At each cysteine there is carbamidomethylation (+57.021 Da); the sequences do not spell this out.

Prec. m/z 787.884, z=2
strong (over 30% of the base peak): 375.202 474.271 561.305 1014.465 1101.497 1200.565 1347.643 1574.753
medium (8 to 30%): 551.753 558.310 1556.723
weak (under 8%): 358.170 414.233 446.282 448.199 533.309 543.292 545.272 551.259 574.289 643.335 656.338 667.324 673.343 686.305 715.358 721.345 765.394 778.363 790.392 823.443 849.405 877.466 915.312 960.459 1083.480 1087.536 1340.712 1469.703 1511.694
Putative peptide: NLFVSPEDDFHVR
Probability: 99%
Elemental formula: C71H103N19O22 | Monoisotopic mass: 1573.7525 Da | Cleavages seen: 6 of 12 | Protein match: Acetyl-coenzyme A carboxylase carboxyl transferase subunit beta (accD, A5FJY2) | Residues: 43-55 | Neutral mass: 1573.753 Da
Labelled peaks: {"b3": 375.202, "b4": 474.271, "a5": 533.309, "b5-H2O": 543.292, "y9++": 551.259, "y4": 558.310, "b5": 561.305, "y5": 673.343, "y8": 1014.465, "y9-H2O": 1083.480, "y9": 1101.497, "y10": 1200.565, "y11": 1347.643, "precursor": 1574.753}

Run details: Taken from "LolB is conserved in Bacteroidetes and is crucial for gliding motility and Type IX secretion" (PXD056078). The sample originates from Flavobacterium johnsoniae. Enzyme used for proteolysis: trypsin. The instrument was timsTOF Pro.